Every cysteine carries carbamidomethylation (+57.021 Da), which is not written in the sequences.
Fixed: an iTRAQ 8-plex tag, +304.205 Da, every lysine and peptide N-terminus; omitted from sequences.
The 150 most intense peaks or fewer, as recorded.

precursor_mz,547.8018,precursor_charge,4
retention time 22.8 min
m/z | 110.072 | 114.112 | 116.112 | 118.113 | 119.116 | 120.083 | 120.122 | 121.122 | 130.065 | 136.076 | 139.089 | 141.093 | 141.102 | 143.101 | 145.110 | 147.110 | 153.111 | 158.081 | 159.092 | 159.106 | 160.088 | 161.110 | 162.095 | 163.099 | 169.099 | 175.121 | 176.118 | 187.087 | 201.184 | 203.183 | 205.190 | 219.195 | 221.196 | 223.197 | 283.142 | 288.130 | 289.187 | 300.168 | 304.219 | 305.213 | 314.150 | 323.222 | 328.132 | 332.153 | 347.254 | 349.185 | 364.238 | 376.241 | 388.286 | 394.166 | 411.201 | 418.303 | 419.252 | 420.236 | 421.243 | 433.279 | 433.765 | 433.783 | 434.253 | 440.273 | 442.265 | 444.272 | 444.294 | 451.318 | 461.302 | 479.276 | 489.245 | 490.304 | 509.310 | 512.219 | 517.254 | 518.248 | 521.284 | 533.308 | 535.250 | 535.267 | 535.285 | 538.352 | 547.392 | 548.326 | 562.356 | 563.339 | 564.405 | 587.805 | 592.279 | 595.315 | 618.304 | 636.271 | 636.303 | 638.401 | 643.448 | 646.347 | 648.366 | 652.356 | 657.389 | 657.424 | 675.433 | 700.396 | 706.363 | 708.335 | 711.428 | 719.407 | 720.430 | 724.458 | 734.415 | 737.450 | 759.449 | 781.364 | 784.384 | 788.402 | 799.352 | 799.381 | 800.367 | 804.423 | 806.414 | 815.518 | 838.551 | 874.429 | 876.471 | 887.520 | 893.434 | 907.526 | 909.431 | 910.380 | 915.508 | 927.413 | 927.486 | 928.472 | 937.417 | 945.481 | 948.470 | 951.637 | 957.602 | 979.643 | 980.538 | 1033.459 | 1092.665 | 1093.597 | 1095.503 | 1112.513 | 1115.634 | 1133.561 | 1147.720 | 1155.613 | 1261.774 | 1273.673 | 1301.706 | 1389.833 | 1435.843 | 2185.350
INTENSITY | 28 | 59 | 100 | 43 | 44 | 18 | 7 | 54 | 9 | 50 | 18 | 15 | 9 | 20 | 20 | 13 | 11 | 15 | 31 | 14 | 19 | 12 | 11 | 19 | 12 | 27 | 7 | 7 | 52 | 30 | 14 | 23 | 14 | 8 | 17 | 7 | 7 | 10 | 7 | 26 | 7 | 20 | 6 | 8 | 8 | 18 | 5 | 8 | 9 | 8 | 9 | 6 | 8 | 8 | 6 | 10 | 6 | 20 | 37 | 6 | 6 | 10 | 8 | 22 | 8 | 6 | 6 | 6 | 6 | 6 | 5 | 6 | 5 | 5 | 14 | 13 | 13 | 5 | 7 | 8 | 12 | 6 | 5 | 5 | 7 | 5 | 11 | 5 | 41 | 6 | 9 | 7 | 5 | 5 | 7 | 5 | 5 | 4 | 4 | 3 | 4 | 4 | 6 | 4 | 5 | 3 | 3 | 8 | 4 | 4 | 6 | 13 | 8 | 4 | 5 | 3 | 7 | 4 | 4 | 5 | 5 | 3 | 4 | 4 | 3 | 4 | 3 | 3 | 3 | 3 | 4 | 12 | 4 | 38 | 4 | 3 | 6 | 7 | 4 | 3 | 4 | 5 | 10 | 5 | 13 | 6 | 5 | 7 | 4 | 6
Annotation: 175.121 y_1, 349.185 y_3, 535.267 y_4, 636.303 y_5, 799.381 y_6, 1112.513 y_9, 434.253 b_1, 433.783 b_2²⁺, 979.643 b_3, 1147.720 b_5, 1261.774 b_6, 1389.833 b_7, 332.153 y_3-NH3, 517.254 y_4-H2O, 518.248 y_4-NH3, 618.304 y_5-H2O, 781.364 y_6-H2O, 909.431 y_7-H2O, 1095.503 y_9-NH3, 838.551 a_2, 951.637 a_3, 283.142 int PAN, 314.150 int ANQ, 411.201 int PANQ, 643.448 int KLP, 136.076 imm(Y), 159.092 imm(W), 305.213 intact tag, 114.112 tag reporter, 116.112 tag reporter, 118.113 tag reporter, 119.116 tag reporter, 120.122 tag reporter, 121.122 tag reporter
Top hit: EKLPANQYTWSSR (0.99)
Modifications: only the fixed ones
Molecular formula: C84[13C]14H154N26[15N]2O28
Calculated mass: 2187.1898 Da
Precursor mass error: -5.3 ppm
Explained intensity: 44%
Cleavages seen: 11 of 12
Protein: Tripeptidyl-peptidase 2 (TPP2, A0ABI7WPX7)
Protein positions: 400-412
Protein's organism: Felis catus

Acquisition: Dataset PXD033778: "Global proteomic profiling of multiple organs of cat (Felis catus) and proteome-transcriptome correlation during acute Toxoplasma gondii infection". The sample material stems from Felis catus. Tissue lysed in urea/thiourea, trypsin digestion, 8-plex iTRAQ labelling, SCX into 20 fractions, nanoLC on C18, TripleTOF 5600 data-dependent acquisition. Experimental condition: time: 7 days post-infection. The protease used was trypsin. Which instrument? TripleTOF 5600.